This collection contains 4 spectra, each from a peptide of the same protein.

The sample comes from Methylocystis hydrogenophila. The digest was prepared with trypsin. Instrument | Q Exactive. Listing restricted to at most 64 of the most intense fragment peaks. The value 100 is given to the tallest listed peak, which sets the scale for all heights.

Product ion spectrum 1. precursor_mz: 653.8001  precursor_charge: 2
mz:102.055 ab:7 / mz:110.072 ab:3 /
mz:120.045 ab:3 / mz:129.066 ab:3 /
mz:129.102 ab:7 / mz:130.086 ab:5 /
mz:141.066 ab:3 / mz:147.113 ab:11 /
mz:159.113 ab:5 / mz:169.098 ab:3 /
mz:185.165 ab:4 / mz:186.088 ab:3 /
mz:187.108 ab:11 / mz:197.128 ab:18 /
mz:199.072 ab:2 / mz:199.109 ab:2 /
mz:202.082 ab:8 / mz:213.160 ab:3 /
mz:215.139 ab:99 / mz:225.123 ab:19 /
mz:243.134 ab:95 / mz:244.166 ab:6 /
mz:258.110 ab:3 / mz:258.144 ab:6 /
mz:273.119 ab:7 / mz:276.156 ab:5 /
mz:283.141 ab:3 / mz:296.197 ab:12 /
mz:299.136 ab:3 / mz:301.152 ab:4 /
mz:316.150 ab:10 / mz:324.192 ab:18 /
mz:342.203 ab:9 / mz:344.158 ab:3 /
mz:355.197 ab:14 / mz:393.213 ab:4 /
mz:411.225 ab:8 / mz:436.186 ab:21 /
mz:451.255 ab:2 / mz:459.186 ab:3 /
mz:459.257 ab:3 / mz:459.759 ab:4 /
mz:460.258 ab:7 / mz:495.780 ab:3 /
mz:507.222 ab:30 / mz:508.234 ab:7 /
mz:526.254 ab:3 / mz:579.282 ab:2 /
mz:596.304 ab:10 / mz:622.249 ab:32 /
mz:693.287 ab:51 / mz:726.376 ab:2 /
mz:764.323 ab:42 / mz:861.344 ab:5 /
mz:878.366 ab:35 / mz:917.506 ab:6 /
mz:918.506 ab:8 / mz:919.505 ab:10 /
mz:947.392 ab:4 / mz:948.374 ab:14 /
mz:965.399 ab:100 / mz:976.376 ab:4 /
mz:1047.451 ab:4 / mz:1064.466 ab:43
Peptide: ELVSNAADAC[Carbamidomethyl]EK
Confidence: 0.99
Matched peaks:
ion	m/z
y_1 +K	147.113
y_2 +E	276.156
y_3 +C[Carbamidomethyl]	436.186
y_4 +A	507.222
y_5 +D	622.249
y_6 +A	693.287
y_7 +A	764.323
y_8 +N	878.366
y_9 +S	965.399
y_10 +V	1064.466
b_2 +EL	243.134
b_3 +V	342.203
y_1-H2O	129.102
y_1-NH3	130.086
y_2-H2O	258.144
y_8-NH3	861.344
y_9-H2O	947.392
y_9-NH3	948.374
b_2-H2O	225.123
b_3-H2O	324.192
b_4-H2O	411.225
b_5-NH3	526.254
b_6-H2O	596.304
a_1	102.055
a_2	215.139
int. VS-CO	159.113
int. VS-H2O	169.098
int. LV-CO	185.165
int. NA	186.088
int. VS	187.108
int. SN	202.082
int. LV	213.160
int. AAD	258.110
int. SNA	273.119
int. VSN-H2O	283.141
int. VSN	301.152
int. SNAA	344.158

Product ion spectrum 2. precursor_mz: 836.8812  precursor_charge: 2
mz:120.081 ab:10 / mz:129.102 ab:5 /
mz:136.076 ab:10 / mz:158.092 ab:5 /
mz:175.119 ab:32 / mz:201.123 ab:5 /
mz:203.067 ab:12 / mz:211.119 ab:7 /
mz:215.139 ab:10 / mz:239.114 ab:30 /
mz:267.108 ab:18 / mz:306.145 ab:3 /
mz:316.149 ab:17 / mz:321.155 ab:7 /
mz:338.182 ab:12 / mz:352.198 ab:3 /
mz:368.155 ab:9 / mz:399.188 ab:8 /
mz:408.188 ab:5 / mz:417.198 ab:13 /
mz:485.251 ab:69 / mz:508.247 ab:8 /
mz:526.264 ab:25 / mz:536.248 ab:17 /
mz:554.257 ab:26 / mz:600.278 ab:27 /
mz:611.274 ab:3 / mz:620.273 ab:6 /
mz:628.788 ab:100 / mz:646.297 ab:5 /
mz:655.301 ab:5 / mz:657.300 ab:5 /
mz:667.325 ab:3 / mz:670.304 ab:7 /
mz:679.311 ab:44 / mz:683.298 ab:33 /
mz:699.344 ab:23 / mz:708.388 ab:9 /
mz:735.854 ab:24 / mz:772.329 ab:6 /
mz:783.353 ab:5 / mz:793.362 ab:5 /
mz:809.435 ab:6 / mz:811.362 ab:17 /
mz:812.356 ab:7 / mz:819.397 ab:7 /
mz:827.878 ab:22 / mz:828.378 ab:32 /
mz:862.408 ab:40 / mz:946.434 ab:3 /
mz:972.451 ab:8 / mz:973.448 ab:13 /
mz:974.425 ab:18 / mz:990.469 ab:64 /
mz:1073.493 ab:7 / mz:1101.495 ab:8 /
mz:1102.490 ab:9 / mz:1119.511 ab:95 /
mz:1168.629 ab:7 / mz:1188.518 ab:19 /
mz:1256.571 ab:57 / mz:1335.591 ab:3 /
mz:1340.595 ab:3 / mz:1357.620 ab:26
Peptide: SDITHEQYVDFYR
Confidence: 0.99
Matched peaks:
ion	m/z
y_1 +R	175.119
y_2 +Y	338.182
y_3 +F	485.251
y_4 +D	600.278
y_5 +V	699.344
y_6 +Y	862.408
y_7 +Q	990.469
y_8 +E	1119.511
y_9 +H	1256.571
y_9++	628.788
y_10 +T	1357.620
y_10++	679.311
y_11++ +I	735.854
y_12++ +D	793.362
b_2 +SD	203.067
b_3 +I	316.149
b_4 +T	417.198
b_5 +H	554.257
b_6 +E	683.298
b_7 +Q	811.362
b_8 +Y	974.425
b_9 +V	1073.493
b_10 +D	1188.518
b_11 +F	1335.591
y_1-NH3	158.092
y_2-NH3	321.155
y_7-H2O	972.451
y_7-NH3	973.448
y_8-H2O	1101.495
y_8-NH3	1102.490
y_9-NH3++	620.273
y_10-NH3	1340.595
y_10-H2O++	670.304
b_4-H2O	399.188
b_5-H2O	536.248
a_5	526.264
a_6	655.301
prec-H2O++	827.878
prec-NH3++	828.378
int. TH-CO	211.119
int. IT	215.139
int. TH	239.114
int. HE	267.108
int. ITH	352.198
int. THE	368.155
imm F	120.081
imm Y	136.076

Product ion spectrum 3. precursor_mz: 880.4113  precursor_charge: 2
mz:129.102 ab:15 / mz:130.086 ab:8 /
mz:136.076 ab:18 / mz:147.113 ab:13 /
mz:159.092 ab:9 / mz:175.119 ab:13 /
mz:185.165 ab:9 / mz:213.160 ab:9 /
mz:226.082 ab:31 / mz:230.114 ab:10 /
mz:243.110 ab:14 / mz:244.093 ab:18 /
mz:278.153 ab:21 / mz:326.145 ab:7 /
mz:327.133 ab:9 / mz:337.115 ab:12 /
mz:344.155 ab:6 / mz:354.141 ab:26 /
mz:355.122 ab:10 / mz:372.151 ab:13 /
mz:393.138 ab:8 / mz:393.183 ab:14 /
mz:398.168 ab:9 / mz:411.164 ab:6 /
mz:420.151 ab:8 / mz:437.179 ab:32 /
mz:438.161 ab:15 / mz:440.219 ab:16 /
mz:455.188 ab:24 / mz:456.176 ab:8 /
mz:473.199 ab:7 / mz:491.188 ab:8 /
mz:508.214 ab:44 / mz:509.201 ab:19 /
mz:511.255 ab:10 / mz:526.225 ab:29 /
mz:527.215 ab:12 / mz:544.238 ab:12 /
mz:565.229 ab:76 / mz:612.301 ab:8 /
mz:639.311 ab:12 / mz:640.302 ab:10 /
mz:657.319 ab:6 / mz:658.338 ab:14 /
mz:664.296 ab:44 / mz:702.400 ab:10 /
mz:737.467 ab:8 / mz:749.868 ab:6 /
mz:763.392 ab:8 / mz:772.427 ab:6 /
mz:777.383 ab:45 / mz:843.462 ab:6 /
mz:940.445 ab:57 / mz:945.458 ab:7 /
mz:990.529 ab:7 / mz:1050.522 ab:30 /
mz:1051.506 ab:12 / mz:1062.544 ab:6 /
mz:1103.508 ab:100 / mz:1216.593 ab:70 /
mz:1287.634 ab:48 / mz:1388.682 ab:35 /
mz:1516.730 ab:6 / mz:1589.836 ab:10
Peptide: ENQTAIYYLVGDDMK
Confidence: 0.99
Matched peaks:
ion	m/z
y_1 +K	147.113
y_2 +M	278.153
y_3 +D	393.183
y_5 +GD	565.229
y_6 +V	664.296
y_7 +L	777.383
y_8 +Y	940.445
y_9 +Y	1103.508
y_10 +I	1216.593
y_11 +A	1287.634
y_12 +T	1388.682
y_13 +Q	1516.730
b_2 +EN	244.093
b_3 +Q	372.151
b_4 +T	473.199
b_5 +A	544.238
b_6 +I	657.319
y_1-H2O	129.102
y_1-NH3	130.086
y_13-H2O++	749.868
b_2-H2O	226.082
b_3-H2O	354.141
b_3-NH3	355.122
b_4-H2O	455.188
b_4-NH3	456.176
b_5-H2O	526.225
b_5-NH3	527.215
b_6-H2O	639.311
a_3	344.155
int. LV-CO	185.165
int. LV	213.160
int. QT	230.114
int. NQ	243.110
int. YY	327.133
int. IYY	440.219
int. AIYY	511.255
imm Y	136.076

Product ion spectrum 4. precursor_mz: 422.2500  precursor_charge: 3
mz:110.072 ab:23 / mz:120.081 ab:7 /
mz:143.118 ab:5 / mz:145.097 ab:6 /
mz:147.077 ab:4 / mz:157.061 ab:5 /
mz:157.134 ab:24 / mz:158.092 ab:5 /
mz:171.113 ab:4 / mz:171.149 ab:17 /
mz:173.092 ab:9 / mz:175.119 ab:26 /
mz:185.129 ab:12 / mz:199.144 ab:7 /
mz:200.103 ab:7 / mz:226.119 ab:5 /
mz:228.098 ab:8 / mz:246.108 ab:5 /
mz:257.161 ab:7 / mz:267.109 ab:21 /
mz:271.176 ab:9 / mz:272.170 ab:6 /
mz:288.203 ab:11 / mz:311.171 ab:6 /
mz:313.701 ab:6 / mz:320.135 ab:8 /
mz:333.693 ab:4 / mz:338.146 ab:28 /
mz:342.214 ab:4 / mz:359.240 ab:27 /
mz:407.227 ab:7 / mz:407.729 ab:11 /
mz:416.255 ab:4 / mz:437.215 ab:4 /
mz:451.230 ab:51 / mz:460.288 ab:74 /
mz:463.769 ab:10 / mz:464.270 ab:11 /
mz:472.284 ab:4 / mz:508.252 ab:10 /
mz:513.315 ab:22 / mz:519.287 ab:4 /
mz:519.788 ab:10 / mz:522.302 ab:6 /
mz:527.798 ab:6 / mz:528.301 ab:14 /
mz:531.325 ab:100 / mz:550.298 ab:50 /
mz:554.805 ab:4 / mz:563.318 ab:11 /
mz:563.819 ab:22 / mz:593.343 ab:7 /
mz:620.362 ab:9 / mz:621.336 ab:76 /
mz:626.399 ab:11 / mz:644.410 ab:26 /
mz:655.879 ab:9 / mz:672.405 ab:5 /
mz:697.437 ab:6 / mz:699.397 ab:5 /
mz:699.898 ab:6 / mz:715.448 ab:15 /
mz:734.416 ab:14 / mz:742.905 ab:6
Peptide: HEAIVALATALR
Confidence: 0.99
Matched peaks:
ion	m/z
y_1 +R	175.119
y_2 +L	288.203
y_3 +A	359.240
y_4 +T	460.288
y_5 +A	531.325
y_6 +L	644.410
y_7 +A	715.448
b_2 +HE	267.109
b_3 +A	338.146
b_4 +I	451.230
b_4++	226.119
b_5 +V	550.298
b_6 +A	621.336
b_6++	311.171
b_7 +L	734.416
y_1-NH3	158.092
y_2-NH3	271.176
y_3-NH3	342.214
y_5-H2O	513.315
y_5-H2O++	257.161
y_6-H2O	626.399
y_6-H2O++	313.701
y_7-H2O	697.437
b_3-H2O	320.135
a_5	522.302
a_6	593.343
int. VA-CO	143.118
int. AT-CO	145.097
int. AI-CO	157.134
int. VA	171.113
int. AT	173.092
int. AI	185.129
imm H	110.072

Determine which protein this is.
Chaperone protein HtpG (htpG, A0ABX6EJZ7, Methylocystis rosea).

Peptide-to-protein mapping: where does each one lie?
ELVSNAADACEK (92-103), SDITHEQYVDFYR (290-302), ENQTAIYYLVGDDMK (473-487), HEAIVALATALR (623-634).

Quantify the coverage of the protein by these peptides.
Coverage by residue: 52 of 678 (8%).